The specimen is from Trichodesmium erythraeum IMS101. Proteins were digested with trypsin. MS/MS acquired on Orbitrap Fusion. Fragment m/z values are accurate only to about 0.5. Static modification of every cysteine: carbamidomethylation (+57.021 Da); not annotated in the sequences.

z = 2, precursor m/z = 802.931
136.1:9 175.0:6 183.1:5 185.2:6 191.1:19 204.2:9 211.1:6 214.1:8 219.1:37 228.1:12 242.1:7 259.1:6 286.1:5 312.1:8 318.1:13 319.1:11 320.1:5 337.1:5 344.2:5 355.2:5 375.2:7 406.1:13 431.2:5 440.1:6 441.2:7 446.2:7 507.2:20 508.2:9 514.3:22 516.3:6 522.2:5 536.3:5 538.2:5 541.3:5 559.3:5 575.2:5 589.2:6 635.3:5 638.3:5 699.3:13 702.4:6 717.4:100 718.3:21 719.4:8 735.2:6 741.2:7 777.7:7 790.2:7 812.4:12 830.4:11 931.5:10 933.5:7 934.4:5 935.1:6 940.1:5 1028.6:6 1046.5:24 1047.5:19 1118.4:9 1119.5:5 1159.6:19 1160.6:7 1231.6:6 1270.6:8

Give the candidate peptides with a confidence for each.
1. AFVQLDTLPLTSDGK, near certain, 99%

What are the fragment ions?
191.1 is a2; 204.2 is y2; 219.1 is b2; 318.1 is b3; 319.1 is y3; 406.1 is y4; 446.2 is b4; 507.2 is y5; 508.2 is y5 isotope; 541.3 is b5-18; 559.3 is b5; 699.3 is y7-18; 717.4 is y7; 718.3 is y7 isotope; 812.4 is y8-18; 830.4 is y8; 931.5 is y9; 1046.5 is y10; 1047.5 is y10 isotope; 1159.6 is y11; 1160.6 is y11 isotope; 1270.6 is y12-17